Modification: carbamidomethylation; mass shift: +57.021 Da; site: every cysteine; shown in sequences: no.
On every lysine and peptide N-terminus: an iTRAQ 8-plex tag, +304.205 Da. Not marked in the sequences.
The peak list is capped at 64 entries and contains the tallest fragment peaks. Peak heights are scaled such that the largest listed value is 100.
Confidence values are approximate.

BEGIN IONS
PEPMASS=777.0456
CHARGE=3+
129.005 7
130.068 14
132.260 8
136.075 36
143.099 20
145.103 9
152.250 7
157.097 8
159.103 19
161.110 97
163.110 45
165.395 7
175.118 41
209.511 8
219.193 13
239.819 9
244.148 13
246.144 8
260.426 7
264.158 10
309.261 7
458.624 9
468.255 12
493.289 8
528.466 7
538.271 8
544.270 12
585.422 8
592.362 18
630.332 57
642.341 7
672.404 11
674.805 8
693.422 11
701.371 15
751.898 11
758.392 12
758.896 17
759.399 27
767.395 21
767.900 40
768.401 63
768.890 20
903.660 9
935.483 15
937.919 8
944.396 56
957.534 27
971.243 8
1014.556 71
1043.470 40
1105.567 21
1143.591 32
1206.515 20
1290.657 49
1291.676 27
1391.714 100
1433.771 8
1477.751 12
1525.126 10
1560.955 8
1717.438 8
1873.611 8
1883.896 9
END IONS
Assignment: STVTGQGSTYVY[Phospho]APGPGFR - very strong, 99%
Formula: C94[13C]7H154N26[15N]O34P
Precursor mass error: +2.4 ppm
Intensity explained: 23%
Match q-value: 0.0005
From protein: Uncharacterized protein (PHATRDRAFT_47573, B7G451)
Protein positions: 260-278
Precursor neutral mass: 2328.115 Da
Fragment assignments: y1 = 175.118; y6 = 630.332; y7 = 701.371; y8 = 944.396; y9 = 1043.470; y10 = 1206.515; b2 = 493.289; b3 = 592.362; b9-H2O = 1105.567; immonium Y = 136.075

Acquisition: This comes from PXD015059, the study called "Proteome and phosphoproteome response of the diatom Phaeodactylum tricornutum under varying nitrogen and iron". The biological material was derived from Phaeodactylum tricornutum. The protein sample was treated with trypsin for digestion. Acquired on LTQ Orbitrap Velos.